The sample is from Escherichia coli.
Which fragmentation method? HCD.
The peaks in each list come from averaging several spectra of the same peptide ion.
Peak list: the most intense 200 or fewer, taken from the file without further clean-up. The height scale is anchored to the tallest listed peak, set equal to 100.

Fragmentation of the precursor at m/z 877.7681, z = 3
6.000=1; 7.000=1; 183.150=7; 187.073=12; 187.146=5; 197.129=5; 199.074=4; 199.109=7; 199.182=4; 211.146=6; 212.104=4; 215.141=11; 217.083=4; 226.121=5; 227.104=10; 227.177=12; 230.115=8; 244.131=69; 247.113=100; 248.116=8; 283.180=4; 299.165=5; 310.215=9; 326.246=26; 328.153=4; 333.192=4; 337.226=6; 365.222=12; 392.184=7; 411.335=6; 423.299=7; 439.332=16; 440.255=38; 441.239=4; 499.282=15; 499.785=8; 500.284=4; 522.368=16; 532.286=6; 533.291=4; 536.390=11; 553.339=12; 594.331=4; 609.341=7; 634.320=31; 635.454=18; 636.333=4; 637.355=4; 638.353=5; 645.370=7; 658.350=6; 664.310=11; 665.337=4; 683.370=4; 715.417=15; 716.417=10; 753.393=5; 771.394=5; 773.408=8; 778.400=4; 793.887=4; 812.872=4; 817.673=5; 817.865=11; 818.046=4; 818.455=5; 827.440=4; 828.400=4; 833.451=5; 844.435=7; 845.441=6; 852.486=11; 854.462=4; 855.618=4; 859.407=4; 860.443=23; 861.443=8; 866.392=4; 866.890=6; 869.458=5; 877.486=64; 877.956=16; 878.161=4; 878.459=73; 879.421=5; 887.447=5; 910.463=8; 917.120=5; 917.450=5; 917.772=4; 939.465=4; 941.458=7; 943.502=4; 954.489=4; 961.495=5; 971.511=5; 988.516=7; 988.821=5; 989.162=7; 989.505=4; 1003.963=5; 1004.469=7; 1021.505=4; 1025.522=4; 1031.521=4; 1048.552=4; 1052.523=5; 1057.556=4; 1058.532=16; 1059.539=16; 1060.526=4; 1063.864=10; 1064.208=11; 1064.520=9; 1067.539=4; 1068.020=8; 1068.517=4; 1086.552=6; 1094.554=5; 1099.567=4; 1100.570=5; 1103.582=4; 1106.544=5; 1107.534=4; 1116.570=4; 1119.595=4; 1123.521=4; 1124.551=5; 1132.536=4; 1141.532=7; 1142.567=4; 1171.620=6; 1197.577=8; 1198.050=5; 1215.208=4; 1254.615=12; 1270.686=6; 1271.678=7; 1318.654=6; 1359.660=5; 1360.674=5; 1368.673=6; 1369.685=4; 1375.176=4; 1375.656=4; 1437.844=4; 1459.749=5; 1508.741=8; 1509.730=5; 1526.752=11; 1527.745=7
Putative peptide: RLASTEWVDIVN(deam)EEN(deam)EVIAQASR 90%
Formula: C112H179N31O42
Protein match: Uncharacterized Nudix hydrolase YfcD (yfcD, P65556)
Location: 5-27
Species: Escherichia coli
Peak identities: 1059.54 is b(9) 13C, 1058.53 is b(9), 844.44 is b(7), 645.37 is y(6), 988.52 is y(9), 1271.68 is b(11) 13C, 1171.62 is b(10), 532.29 is y(5), 845.44 is b(7) 13C, 1368.67 is b(12)-NH3, 1270.69 is b(11), 658.35 is b(6), 1060.53 is b(9) 13C2, 943.50 is b(8), 1369.69 is b(12)-NH3 13C, 989.51 is y(9) 13C, 333.19 is y(3), 533.29 is y(5) 13C